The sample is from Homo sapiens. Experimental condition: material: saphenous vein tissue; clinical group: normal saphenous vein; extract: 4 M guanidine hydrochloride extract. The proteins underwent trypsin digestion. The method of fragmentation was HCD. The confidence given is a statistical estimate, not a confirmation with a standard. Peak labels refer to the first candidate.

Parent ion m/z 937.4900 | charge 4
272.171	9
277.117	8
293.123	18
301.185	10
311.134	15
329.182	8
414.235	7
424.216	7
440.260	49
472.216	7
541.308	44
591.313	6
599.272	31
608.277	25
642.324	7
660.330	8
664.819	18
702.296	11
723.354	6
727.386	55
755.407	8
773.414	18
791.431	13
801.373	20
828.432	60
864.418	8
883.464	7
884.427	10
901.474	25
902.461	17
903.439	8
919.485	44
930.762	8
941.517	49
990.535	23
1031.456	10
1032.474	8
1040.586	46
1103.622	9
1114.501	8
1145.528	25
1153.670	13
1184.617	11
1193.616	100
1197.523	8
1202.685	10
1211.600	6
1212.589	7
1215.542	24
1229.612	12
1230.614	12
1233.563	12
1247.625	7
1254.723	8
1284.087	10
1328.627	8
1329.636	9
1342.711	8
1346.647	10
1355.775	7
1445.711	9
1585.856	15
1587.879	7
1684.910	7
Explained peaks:
272.17  y2 +PR
440.26  y4 +PA
541.31  y5 +T
727.39  y6 +W
828.43  y7 +T
941.52  y8 +I
1040.59  y9 +V
1153.67  y10 +I
1254.72  y11 +T
1355.78  y12 +T
1585.86  y14 +TE
1684.91  y15 +V
1193.62  y21^2
329.18  b4
791.43  b8
919.49  b9 +Q
1247.63  b13
1184.62  y21-H2O^2
660.33  b7-H2O
773.41  b8-H2O
901.47  b9-H2O
902.46  b9-NH3
1229.61  b13-H2O
301.19  a4
472.22  PPYN internal
1230.61  b13-H2O isotope
Ranked matches:
- ATGVFTTLQPGSSIPPYNTEVTETTIVITWTPAPR selected as M+1, probability 90%
Modifications: none | Chemical formula: C170H265N41O54 | Explained intensity: 60% | Bond coverage: 17 of 34 | Taxon: Homo sapiens | Order not shown by the fragments: A1-V4, F5-L8, P10-S13, P15-E20, T22-E23, P32-A33, P34-R35